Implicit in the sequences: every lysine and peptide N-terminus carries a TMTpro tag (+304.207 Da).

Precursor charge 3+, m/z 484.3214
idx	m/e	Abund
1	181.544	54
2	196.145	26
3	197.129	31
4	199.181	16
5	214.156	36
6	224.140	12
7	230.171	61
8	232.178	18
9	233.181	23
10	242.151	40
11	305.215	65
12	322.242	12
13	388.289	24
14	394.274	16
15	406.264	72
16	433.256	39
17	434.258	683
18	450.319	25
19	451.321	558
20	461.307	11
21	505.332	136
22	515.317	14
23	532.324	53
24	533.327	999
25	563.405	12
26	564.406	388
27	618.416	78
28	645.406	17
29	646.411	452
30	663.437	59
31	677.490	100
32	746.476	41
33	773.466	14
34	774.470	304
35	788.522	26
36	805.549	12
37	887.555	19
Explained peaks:
y1	451.321
y2	564.406
y3	677.490
y4	805.549
b1	434.258
b2	533.327
b3	646.411
b4	774.470
b5	887.555
y4-NH3	788.522
b2-H2O	515.317
a1	406.264
a2	505.332
a3	618.416
a4	746.476
int LQ-CO	214.156
int LQ	242.151
tag ion	305.215
Suggested sequence: EVLQILK
Probability correct: 40%
Competing matches: EVIQILK (40%); EVLQLLK (5%); EVIQLIK (5%)
Leucine and isoleucine cannot be told apart here.

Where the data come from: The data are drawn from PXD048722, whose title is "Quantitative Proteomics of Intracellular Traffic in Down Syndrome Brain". Species of origin: Mus musculus. The study asks whether chronic fluoxetine treatment in young adulthood changes the synaptic proteome of the cerebral cortex in the Ts65Dn Down syndrome mouse model compared with euploid littermates. Male trisomic and euploid mice received fluoxetine or water from 28 to 88 days of age (4 per group), and synaptic fractions were compared by multiplexed quantitative proteomics. Sample details: strain: Ts65Dn x B6C3F1 offspring; material: cerebral cortex synaptic fraction; extract: Triton-insoluble synaptic fraction. Cleaved with trypsin. Which instrument? Orbitrap Fusion.